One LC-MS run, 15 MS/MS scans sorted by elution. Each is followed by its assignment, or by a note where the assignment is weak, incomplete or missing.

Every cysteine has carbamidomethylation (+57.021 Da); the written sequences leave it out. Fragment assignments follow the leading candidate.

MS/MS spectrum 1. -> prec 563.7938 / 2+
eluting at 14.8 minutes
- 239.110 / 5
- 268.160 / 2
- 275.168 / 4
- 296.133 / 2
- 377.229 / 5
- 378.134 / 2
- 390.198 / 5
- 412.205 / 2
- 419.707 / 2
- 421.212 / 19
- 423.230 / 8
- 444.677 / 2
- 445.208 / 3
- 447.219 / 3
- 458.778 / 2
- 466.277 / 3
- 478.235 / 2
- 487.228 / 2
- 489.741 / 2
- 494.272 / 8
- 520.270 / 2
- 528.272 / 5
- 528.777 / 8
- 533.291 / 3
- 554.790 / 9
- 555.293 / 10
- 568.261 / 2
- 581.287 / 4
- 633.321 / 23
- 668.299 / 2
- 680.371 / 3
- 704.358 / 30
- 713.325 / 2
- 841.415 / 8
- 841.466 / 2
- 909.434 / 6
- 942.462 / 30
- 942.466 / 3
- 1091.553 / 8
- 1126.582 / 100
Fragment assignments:
| m/z | ion |
|---|---|
| 275.168 | y3 +GAK |
| 390.198 | y4 +D |
| 447.219 | y5 +G |
| 633.321 | y7 +SV |
| 704.358 | y8 +A |
| 841.415 | y9 +H |
| 421.212 | y9^2 |
| 942.462 | y10 +T |
| 528.272 | y11^2 +L |
| 423.230 | b4 |
| 494.272 | b5 +A |
| 680.371 | b7 +SV |
| 909.434 | b10 +GDG |
| 412.205 | y9-18^2 |
| 466.277 | a5 |
| 554.790 | p-18^2 |
| 1126.582 | p |
| 296.133 | int. HAS |
| 555.293 | p-18^2 M+1 |
Best hit: ALTHASVGDGAK
Match probability: 99%
Next best: none close

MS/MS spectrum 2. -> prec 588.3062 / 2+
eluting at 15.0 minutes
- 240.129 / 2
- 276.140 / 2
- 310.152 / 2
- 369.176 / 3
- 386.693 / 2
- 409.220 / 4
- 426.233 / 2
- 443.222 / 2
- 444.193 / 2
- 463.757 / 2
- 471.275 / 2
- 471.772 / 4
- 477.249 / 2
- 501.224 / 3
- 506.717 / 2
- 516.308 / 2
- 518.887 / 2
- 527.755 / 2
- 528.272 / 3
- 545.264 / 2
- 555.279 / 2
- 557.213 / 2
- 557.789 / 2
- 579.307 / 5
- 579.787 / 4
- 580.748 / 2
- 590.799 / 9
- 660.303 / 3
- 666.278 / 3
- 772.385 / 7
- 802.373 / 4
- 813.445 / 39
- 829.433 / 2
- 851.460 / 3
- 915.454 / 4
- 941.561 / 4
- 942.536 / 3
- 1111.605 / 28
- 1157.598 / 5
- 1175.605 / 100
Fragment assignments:
| m/z | ion |
|---|---|
| 516.308 | y5 |
| 813.445 | y8 +PAE |
| 471.275 | y9^2 +K |
| 660.303 | b6 |
| 915.454 | b9 +ALA |
| 851.460 | b9-64 |
| 579.307 | p-18^2 |
| 579.787 | p-17^2 |
| 1175.605 | p |
| 369.176 | int. PAEA |
| 426.233 | int. KPAE |
Best hit: SM(+15.99)KPAEALANK
Match probability: 90%
Next best: none close

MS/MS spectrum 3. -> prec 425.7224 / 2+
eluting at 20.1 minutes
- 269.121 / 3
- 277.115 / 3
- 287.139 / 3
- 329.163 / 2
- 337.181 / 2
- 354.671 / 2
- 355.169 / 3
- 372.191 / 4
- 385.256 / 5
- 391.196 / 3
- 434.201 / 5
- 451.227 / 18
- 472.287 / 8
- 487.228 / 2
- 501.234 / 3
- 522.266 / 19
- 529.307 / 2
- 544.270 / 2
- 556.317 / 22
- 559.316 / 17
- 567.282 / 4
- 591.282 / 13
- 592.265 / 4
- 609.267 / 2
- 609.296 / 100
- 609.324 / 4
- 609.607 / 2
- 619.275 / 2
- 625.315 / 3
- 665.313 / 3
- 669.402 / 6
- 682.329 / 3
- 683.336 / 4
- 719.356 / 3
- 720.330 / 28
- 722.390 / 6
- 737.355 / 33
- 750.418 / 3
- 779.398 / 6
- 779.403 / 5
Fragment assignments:
| m/z | ion |
|---|---|
| 385.256 | y3 +PIR |
| 472.287 | y4 +S |
| 559.316 | y5 +S |
| 722.390 | y6 +Y |
| 779.403 | y7 +G |
Best hit: AGYSSPIR
Match probability: 90%
Next best: none close

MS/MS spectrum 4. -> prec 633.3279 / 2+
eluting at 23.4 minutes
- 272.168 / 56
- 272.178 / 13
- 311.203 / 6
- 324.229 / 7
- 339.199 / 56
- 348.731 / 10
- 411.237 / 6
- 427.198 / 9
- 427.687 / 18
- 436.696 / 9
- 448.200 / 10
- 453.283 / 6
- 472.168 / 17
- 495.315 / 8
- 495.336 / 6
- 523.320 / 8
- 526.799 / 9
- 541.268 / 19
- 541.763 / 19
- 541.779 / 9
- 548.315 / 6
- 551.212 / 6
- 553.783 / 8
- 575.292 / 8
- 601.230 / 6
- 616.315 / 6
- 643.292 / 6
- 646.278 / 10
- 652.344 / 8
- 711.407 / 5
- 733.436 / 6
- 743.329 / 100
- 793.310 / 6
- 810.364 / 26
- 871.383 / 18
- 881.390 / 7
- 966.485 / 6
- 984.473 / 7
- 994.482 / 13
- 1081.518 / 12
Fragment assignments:
| m/z | ion |
|---|---|
| 272.168 | y2 +PR |
| 646.278 | y6 |
| 743.329 | y7 +P |
| 871.383 | y8 +Q |
| 984.473 | y9 +L |
| 1081.518 | y10 +P |
| 541.268 | y10^2 |
| 523.320 | b5 |
| 994.482 | b10 |
| 427.198 | y8-18^2 |
| 427.687 | y8-17^2 |
| 966.485 | a10 |
| 339.199 | int. PLQ |
| 472.168 | int. PGSDD |
Best hit: IAPLQPGSDDPR
Match probability: 99%
Next best: none close

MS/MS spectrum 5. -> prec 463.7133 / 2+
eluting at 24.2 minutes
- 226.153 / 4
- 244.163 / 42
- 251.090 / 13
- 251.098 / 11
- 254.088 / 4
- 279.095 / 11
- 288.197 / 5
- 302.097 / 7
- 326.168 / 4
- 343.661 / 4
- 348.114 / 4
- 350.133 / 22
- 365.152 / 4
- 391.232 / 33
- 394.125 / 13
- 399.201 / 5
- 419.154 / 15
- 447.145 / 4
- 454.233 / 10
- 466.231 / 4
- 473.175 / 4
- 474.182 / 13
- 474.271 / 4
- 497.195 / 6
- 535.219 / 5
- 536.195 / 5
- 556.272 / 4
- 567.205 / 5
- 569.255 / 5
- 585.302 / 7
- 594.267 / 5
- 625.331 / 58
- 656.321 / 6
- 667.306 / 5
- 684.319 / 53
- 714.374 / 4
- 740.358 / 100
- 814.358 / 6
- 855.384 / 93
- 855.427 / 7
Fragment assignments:
| m/z | ion |
|---|---|
| 244.163 | y2 +PK |
| 391.232 | y3 +F |
| 625.331 | y5 +YA |
| 740.358 | y6 +D |
| 855.384 | y7 +D |
| 302.097 | b3 +ADD |
| 536.195 | b5 +YA |
| 226.153 | y2-18 |
| 447.145 | b4-18 |
| 279.095 | int. DY |
| 350.133 | int. DYA |
| 394.125 | int. DDY |
Best hit: ADDYAFPK
Match probability: 99%
Next best: none close

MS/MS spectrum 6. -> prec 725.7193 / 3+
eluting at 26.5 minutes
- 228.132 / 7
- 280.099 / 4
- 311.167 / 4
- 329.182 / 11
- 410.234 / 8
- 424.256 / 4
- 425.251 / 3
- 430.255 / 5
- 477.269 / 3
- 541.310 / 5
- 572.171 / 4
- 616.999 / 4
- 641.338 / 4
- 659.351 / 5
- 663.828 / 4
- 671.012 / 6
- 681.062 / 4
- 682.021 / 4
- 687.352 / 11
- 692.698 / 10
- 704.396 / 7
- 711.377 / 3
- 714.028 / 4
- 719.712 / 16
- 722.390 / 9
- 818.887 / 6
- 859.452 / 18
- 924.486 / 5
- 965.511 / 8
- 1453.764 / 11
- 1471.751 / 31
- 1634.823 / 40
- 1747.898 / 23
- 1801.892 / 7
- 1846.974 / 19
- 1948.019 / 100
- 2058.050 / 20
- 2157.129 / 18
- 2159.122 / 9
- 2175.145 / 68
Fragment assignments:
| m/z | ion |
|---|---|
| 722.390 | y7 |
| 859.452 | y8 +H |
| 1471.751 | y13 |
| 1634.823 | y14 +Y |
| 1747.898 | y15 +L |
| 1846.974 | y16 +V |
| 1948.019 | y17 +T |
| 692.698 | y18^3 +Q |
| 228.132 | b2 +VQ |
| 329.182 | b3 +T |
| 704.396 | b6 +VLY |
| 1453.764 | b12 |
| 965.511 | y17-18^2 |
| 2058.050 | y18-18 |
| 311.167 | b3-18 |
| 410.234 | b4-18 |
| 719.712 | p-18^3 |
| 2175.145 | p |
| 477.269 | int. TVLY |
Best hit: VQTVLYPFRPDHPGHNVAK
Match probability: 90%
Next best: none close

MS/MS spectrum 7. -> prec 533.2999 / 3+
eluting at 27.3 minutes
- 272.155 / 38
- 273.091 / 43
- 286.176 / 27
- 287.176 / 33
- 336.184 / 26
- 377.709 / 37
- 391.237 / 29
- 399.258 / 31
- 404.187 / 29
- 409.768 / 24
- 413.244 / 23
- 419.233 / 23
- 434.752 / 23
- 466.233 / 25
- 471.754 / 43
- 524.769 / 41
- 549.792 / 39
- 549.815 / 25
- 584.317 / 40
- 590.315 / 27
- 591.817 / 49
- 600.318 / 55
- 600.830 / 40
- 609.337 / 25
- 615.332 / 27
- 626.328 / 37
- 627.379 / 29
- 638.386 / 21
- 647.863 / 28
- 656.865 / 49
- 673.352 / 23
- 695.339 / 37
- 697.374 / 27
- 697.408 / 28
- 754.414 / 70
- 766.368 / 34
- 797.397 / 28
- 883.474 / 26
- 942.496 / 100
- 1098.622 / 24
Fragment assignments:
| m/z | ion |
|---|---|
| 584.317 | y6 |
| 697.408 | y7 +I |
| 754.414 | y8 +G |
| 377.709 | y8^2 |
| 942.496 | y10 +ST |
| 471.754 | y10^2 |
| 549.792 | y12^2 +GV |
| 600.318 | y13^2 +T |
| 656.865 | y14^2 +I |
| 286.176 | b3 +SVV |
| 399.258 | b4 +I |
| 419.233 | y9-18^2 |
| 591.817 | y13-17^2 |
| 647.863 | y14-18^2 |
| 638.386 | b7-18 |
| 883.474 | b10-18 |
Best hit: SVVITGVSTGIGHAATK
Match probability: 90%
Next best: none close

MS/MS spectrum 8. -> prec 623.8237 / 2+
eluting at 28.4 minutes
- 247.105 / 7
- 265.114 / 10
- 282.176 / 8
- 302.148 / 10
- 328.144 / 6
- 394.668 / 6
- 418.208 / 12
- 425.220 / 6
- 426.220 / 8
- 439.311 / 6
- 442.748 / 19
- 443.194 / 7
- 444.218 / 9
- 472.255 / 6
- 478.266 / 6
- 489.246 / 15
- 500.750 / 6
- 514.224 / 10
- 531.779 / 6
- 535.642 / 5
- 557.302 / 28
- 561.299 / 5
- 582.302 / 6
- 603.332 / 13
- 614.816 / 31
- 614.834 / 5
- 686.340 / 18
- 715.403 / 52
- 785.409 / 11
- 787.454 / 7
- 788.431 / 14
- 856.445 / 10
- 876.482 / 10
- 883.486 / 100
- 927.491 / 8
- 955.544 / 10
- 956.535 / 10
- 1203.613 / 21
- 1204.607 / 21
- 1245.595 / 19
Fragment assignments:
| m/z | ion |
|---|---|
| 557.302 | y5 |
| 686.340 | y6 +E |
| 785.409 | y7 +V |
| 856.445 | y8 +A |
| 927.491 | y9 +A |
| 561.299 | b6 |
| 302.148 | b3-18 |
| 444.218 | b5-18 |
| 614.816 | p-18^2 |
Best hit: FATAAVEPGDLR
Match probability: 90%
Next best: none close

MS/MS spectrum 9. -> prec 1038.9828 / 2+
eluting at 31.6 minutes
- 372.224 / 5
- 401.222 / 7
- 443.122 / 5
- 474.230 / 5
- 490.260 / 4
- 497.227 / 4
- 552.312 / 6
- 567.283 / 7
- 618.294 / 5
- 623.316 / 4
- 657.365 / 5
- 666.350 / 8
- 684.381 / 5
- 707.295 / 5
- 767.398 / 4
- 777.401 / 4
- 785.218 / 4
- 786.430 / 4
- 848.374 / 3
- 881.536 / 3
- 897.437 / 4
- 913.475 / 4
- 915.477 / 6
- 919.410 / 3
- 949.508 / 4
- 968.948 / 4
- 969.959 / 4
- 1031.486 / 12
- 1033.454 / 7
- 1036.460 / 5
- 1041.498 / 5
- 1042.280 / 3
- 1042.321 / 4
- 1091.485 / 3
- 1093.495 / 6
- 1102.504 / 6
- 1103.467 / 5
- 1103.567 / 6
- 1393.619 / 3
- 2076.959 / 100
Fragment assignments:
| m/z | ion |
|---|---|
| 848.374 | y8 |
| 919.410 | y9 +A |
| 1033.454 | y11 +GG |
| 913.475 | b11 |
| 567.283 | b7-18 |
| 666.350 | b8-18 |
| 767.398 | b9-18 |
| 2076.959 | p |
Best hit: AAGSLNAVTGAMGGAAADADETR
Match probability: 60%
Next best: none of these - 40%

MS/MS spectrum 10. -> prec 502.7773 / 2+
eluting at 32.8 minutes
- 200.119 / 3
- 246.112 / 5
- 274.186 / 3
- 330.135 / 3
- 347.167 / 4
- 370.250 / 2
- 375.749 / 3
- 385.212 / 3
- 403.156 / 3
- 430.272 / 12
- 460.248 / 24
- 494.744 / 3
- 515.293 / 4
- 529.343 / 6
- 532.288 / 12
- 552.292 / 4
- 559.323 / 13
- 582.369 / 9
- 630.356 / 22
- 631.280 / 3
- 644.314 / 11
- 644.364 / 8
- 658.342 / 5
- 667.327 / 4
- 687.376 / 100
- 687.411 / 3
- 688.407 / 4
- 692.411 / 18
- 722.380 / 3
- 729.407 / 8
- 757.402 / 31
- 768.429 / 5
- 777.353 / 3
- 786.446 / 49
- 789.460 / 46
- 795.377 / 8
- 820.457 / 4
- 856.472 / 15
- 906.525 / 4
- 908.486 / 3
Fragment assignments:
| m/z | ion |
|---|---|
| 347.167 | y3 +GDR |
| 460.248 | y4 +L |
| 559.323 | y5 +V |
| 630.356 | y6 +A |
| 687.376 | y7 +G |
| 786.446 | y8 +V |
| 768.429 | y8-18 |
| 385.212 | y8-17^2 |
Best hit: AFVGAVLGDR
Match probability: 99%
Next best: none close

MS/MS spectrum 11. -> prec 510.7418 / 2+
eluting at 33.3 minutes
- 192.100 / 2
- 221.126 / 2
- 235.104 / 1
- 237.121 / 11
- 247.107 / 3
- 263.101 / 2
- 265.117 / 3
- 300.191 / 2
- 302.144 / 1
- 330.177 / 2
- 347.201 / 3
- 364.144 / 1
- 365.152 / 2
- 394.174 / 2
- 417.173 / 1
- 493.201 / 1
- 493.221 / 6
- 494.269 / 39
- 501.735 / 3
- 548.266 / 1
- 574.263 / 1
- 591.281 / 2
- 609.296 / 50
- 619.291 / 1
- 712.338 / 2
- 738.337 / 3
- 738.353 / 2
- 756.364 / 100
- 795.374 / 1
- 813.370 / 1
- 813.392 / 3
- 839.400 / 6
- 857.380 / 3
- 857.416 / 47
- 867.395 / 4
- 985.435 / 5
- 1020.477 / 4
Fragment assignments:
| m/z | ion |
|---|---|
| 347.201 | y3 +TAR |
| 494.269 | y4 +F |
| 609.296 | y5 +D |
| 756.364 | y6 +F |
| 857.416 | y7 +T |
| 265.117 | b2 +YT |
| 330.177 | y3-17 |
| 591.281 | y5-18 |
| 738.353 | y6-18 |
| 839.400 | y7-18 |
| 247.107 | b2-18 |
| 394.174 | b3-18 |
| 237.121 | a2 |
| 501.735 | p-18^2 |
| 1020.477 | p |
| 263.101 | int. FD |
Best hit: YTFDFTAR
Match probability: 99%
Next best: none close

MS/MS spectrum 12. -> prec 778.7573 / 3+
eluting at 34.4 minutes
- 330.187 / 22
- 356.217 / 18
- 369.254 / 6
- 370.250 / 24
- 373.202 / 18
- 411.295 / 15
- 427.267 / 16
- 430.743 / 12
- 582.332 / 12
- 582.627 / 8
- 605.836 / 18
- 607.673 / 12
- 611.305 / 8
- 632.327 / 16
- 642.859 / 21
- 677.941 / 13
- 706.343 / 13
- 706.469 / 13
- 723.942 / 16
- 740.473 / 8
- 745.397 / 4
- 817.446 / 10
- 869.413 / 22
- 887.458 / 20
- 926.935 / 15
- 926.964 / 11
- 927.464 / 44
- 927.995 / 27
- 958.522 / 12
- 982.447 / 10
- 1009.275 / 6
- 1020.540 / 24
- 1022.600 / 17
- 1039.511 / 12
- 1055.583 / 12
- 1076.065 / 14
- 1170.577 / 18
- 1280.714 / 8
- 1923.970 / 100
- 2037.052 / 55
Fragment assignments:
| m/z | ion |
|---|---|
| 582.332 | y6 |
| 745.397 | y7 +Y |
| 373.202 | y7^2 |
| 887.458 | y9 +AA |
| 958.522 | y10 +A |
| 1170.577 | y12 +DP |
| 926.964 | y19^2 |
| 1923.970 | y20 +A |
| 2037.052 | y21 +L |
| 411.295 | b4 |
Best hit: ALILAGSRPGEVDPAAAYAGVAHK
Match probability: 90%
Next best: none close

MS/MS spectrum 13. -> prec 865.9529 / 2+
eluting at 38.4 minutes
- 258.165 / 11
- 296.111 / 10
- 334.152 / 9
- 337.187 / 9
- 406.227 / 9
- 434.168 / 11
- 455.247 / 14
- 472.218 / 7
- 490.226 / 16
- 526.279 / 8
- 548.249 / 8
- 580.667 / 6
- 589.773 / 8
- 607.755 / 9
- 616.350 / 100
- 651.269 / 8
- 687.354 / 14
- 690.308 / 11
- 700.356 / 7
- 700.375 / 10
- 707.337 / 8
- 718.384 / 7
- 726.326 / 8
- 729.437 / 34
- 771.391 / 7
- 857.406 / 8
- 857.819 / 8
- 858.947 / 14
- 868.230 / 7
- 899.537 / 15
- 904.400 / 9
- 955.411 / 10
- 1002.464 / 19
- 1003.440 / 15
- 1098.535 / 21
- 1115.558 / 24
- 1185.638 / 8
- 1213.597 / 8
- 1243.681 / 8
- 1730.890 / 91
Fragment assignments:
| m/z | ion |
|---|---|
| 616.350 | y5 |
| 729.437 | y6 +I |
| 899.537 | y8 +AV |
| 490.226 | b5 |
| 1002.464 | b12 |
| 1115.558 | b13 +I |
| 472.218 | b5-18 |
| 1098.535 | b13-17 |
| 1730.890 | p |
Best hit: LSGTMGGGGNAVIPIMQK
Match probability: 60%
Next best: none of these - 40%

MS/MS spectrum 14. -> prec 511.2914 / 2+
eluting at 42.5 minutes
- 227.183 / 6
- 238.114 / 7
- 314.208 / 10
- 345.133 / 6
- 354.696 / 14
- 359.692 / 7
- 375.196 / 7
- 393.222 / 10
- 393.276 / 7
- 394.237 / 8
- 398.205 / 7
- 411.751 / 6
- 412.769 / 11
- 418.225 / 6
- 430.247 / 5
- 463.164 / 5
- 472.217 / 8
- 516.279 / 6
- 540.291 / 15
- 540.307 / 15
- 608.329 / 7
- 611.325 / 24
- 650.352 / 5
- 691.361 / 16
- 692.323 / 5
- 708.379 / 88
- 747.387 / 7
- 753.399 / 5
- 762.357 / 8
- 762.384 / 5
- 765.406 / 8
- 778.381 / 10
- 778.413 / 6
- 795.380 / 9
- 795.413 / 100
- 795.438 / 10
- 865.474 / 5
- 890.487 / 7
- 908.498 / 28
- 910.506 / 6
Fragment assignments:
| m/z | ion |
|---|---|
| 393.222 | y3 +FAR |
| 540.291 | y4 +F |
| 611.325 | y5 +A |
| 708.379 | y6 +P |
| 354.696 | y6^2 |
| 795.413 | y7 +S |
| 398.205 | y7^2 |
| 908.498 | y8 +L |
| 314.208 | b3 +ILS |
| 691.361 | y6-17 |
| 778.381 | y7-17 |
| 890.487 | y8-18 |
Best hit: ILSPAFFAR
Match probability: 99%
Next best: none close

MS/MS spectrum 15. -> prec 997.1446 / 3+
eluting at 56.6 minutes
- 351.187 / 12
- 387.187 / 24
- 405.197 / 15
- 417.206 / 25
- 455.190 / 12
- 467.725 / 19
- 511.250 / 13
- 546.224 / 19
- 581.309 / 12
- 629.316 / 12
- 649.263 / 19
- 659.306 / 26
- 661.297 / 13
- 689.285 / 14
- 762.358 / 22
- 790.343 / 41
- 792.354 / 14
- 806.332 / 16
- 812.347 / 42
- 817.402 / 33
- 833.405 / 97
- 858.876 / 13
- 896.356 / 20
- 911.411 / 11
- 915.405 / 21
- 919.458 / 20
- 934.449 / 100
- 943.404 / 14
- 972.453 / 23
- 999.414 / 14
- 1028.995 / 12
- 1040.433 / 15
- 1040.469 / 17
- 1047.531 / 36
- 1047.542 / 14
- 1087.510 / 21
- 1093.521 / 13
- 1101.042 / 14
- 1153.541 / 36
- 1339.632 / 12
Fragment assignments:
| m/z | ion |
|---|---|
| 405.197 | y3 +EEK |
| 833.405 | y7 |
| 417.206 | y7^2 |
| 934.449 | y8 +T |
| 467.725 | y8^2 |
| 1047.542 | y9 +I |
| 546.224 | b5 |
| 659.306 | b6 +I |
| 790.343 | b7 +M |
| 387.187 | y3-18 |
| 455.190 | int. PGDNA |
Best hit: EGVEMIMPGDNAELDVELITPIAM(+15.99)EEK
Match probability: 90%
Next best: none close

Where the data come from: Organism of origin: Caulobacter vibrioides NA1000. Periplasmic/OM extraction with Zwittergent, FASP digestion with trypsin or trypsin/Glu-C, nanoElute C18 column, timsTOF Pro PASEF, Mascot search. Recorded for this sample: strain: NA1000; medium: PYE. Proteolytic enzyme: trypsin. The data come from timsTOF Pro.